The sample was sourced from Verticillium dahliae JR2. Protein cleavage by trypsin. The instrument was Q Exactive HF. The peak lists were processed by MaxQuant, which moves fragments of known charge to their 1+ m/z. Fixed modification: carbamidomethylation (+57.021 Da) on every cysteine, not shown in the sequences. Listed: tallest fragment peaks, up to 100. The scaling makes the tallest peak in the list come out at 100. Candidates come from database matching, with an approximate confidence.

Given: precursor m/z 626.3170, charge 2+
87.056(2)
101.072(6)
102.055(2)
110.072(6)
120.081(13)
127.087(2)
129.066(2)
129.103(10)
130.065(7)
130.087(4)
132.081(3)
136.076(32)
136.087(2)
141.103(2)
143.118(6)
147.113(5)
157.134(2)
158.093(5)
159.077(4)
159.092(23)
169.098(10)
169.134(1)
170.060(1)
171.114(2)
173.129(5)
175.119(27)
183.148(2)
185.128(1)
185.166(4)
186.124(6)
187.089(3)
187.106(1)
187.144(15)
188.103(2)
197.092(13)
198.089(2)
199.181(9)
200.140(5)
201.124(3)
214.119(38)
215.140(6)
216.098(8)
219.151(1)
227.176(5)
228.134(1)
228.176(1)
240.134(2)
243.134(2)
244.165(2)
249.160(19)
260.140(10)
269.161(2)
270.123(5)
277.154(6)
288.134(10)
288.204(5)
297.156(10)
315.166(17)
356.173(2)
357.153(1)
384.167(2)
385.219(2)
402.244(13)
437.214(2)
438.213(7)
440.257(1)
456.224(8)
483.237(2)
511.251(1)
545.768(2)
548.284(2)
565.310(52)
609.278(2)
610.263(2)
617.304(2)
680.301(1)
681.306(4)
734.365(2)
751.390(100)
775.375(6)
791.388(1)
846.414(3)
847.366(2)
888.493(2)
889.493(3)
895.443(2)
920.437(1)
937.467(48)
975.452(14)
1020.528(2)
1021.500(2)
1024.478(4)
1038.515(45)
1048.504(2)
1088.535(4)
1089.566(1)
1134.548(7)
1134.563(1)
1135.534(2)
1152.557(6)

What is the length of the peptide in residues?
The peptide has 9 residues.

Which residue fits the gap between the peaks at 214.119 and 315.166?
A gap of 101.047 fits threonine (T), residue mass 101.048.

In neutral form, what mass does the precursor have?
A neutral mass of 1250.619 Da follows from (m/z − 1.00728) × 2.

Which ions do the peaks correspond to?
87.056: immonium N
136.076: immonium Y
158.093: y1-NH3
159.092: immonium W
175.119: y1
186.124: a2
188.103: internal NT-CO
197.092: b2-NH3
198.089: internal NT-H2O
200.140: internal NI-CO
214.119: b2
216.098: internal NT
228.134: internal NI
260.140: internal TW-CO
270.123: internal TW-H2O
288.134: internal TW
288.204: y2
297.156: b3-H2O
315.166: b3
385.219: y3-NH3
402.244: y3
483.237: b4-H2O
511.251: y7-NH3++
548.284: y4-NH3
565.310: y4
734.365: y5-NH3
751.390: y5
920.437: y6-NH3
937.467: y6
1038.515: y7
1134.548: y8-H2O
1135.534: y8-NH3
1152.557: y8

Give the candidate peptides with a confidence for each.
VNTWWYNIR (very high)

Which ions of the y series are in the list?
y1, y2, y3, y4, y5, y6, y7 and y8.

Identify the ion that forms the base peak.
The signal at m/z 751.390 corresponds to y5, namely the last 5 residues (WYNIR), charge 1+.

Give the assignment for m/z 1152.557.
The ion y8 gives the peak at m/z 1152.557; it corresponds to the last 8 residues (NTWWYNIR), charge 1+.

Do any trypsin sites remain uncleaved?
Count: 0.